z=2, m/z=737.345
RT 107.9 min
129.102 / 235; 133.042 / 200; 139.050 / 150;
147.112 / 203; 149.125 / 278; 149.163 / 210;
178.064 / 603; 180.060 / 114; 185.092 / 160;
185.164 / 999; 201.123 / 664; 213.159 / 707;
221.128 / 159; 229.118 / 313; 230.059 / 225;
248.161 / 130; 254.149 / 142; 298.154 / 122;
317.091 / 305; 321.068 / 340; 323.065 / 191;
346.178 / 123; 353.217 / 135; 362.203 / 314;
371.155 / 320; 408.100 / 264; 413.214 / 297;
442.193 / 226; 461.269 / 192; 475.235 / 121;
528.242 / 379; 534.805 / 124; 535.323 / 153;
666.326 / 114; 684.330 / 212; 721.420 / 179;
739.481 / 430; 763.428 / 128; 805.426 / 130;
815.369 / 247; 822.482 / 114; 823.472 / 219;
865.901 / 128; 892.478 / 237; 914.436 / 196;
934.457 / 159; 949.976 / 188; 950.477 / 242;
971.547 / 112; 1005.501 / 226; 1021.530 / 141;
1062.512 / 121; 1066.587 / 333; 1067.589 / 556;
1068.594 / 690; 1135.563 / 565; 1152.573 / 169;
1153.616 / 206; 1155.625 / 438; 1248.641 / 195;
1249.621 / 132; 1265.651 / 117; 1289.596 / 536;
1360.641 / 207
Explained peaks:
- y1, 147.112
- y2, 248.161
- y3, 362.203
- y4, 461.269
- y6, 721.420
- y7, 822.482
- y9, 1066.587
- y10, 1153.616
- b2, 321.068
- b3, 408.100
- y1-H2O, 129.102
- a1, 133.042
Putative IDs:
1. C(cam)C(cam)SPFTFLVNTK: 0.90
PTMs: carbamidomethylation on C1 and carbamidomethylation on C2 | Intensity explained: 16% | Backbone bonds with an ion: 8 of 11 | Protein: Rab effector MyRIP (MYRIP, Q8NFW9) | Organism: Homo sapiens

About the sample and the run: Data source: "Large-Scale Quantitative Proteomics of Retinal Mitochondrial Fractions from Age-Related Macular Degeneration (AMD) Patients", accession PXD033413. The biological source of the sample is Homo sapiens. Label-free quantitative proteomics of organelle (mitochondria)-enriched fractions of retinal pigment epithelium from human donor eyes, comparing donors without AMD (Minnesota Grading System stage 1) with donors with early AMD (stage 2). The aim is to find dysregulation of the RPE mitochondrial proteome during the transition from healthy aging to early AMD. Experimental condition: material: retinal pigment epithelium, organelle-enriched fraction; clinical group: early AMD (Minnesota Grading System stage 2). The enzyme used for digestion was trypsin. Analysis was carried out on Orbitrap Fusion Lumos.